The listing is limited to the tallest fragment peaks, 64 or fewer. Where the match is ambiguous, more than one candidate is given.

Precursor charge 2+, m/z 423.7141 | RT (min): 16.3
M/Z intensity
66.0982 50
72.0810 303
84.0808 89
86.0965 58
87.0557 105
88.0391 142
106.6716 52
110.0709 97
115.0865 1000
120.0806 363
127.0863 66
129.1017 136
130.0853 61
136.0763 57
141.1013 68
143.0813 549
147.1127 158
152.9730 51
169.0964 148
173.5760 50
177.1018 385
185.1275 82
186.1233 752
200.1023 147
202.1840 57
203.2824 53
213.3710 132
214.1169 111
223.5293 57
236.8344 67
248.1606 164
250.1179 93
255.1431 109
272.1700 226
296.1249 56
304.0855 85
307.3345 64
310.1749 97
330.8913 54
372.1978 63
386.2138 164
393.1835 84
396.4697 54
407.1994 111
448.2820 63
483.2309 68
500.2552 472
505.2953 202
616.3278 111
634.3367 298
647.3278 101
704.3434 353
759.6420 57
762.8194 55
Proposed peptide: AAGFNNPR [99%]
PTMs: none; Mass error: -0.9 ppm; Intensity explained: 42%; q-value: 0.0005; Order not fixed by the main ion series: P7-R8
Explained peaks: 87.0557 imm(N) | 115.0865 a2 | 120.0806 imm(F) | 143.0813 b2 | 200.1023 b3 | 255.1431 y2-NH3 | 272.1700 y2 | 386.2138 y3 | 483.2309 y4-NH3 | 500.2552 y4 | 647.3278 y5 | 704.3434 y6

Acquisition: Organism: Maribacter sp. MAR_2009_72. Cells pelleted, bead-beating lysis, short SDS-PAGE run, in-gel trypsin digestion, C18 desalting; EASY-nLC 1200 with self-packed C18 column, 85 min gradient, Q Exactive HF data-dependent top 15 acquisition, label-free quantification. Conditions of this sample: strain: MAR_2009_72 (DSM 29384); material: cells; medium: HaHa_100V with 0.3 g/L casamino acids; treatment: galactose; dose: 2 g/L; time: harvest at OD600 0.25. Proteolytic enzyme: trypsin. Mass spectrometer: Q Exactive HF. Fragmentation method: HCD.